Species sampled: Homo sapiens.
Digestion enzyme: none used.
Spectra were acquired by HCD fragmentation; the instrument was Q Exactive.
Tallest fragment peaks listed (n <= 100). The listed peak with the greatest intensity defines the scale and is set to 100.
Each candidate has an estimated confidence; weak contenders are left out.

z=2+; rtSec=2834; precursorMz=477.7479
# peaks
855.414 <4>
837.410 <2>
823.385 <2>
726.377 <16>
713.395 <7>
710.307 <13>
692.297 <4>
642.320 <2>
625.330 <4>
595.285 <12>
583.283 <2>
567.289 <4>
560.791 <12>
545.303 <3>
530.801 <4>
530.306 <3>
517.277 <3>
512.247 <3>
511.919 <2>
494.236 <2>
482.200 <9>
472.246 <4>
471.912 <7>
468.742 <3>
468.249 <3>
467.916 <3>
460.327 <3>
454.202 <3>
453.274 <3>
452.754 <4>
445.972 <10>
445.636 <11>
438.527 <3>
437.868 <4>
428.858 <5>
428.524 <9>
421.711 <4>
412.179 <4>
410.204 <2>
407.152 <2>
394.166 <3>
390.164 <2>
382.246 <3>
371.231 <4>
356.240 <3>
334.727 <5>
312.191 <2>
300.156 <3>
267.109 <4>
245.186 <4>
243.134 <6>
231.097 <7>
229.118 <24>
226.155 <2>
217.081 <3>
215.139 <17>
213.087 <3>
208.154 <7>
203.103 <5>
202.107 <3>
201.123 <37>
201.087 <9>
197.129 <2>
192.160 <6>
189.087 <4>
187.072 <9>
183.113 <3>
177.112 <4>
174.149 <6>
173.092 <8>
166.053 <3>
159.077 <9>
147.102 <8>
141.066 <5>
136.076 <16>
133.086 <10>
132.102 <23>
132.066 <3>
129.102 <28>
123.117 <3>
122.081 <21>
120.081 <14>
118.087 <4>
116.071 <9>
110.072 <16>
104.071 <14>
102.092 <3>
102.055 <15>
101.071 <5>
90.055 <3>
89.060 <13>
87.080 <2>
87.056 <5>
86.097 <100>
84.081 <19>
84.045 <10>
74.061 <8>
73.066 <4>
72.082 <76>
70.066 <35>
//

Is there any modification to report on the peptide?
Negative.

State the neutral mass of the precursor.
The expression (m/z − 1.00728) × 2 evaluates to 953.481 Da.

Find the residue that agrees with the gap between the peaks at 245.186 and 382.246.
Delta = 137.060; match: histidine (H) (residue mass 137.059).

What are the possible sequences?
VETGDAHII - 99%

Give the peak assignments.
- 86.097: Imm-L/I
- 72.082: Imm-V
- 201.123: a2
- 229.118: b2
- 132.102: y1
- 110.072: Imm-H
- 726.377: y7
- 102.055: Imm-E
- 710.307: b7
- 84.045: Imm-E-18
- 74.061: Imm-T
- 625.330: y6
- 245.186: y2
- 692.297: b7-18
- 855.414: y8
- 382.246: y3
- 453.274: y4
- 468.742: precursor-18^2
- 837.410: y8-18
- 823.385: b8